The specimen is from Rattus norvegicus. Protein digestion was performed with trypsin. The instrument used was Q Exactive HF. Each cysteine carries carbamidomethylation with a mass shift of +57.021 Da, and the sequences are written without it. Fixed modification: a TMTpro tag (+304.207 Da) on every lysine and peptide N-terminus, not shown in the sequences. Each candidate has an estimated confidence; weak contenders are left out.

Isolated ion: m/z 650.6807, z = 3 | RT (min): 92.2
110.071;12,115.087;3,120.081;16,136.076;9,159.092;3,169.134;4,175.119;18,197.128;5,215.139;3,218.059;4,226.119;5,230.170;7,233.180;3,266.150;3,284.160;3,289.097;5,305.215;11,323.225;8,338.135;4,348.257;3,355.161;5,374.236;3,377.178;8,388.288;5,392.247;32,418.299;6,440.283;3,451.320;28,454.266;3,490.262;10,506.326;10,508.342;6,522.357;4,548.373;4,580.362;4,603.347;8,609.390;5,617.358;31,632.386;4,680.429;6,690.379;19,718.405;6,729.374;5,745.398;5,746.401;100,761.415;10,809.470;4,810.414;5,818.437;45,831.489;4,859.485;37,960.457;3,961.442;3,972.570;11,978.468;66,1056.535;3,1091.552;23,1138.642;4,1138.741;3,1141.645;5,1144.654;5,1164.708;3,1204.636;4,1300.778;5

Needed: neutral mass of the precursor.
In daltons, 1949.020, from (m/z − 1.00728) × 3.

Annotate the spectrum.
y1 (175.119); y3 (377.178); y4 (490.262); y5 (603.347); y6 (690.379); y7 (761.415); y8 (818.437); y9 (978.468); y10 (1091.552); y11 (1204.636); b1 (392.247); b3 (617.358); b4 (746.401); b5 (859.485); b6 (972.570); y9-H2O (960.457); y9-NH3 (961.442); b4-NH3 (729.374); a4 (718.405); a5 (831.489); internal-CG (218.059); internal-PQ (226.119); internal-CGA (289.097); internal-PQE (355.161); tag ion (305.215)

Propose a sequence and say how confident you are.
SPQELLCGASLISDR
P(correct): 99%

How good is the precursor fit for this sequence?
Expected m/z 650.6810; deviation -0.5 ppm.

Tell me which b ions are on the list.
b1, b3, b4, b5 and b6.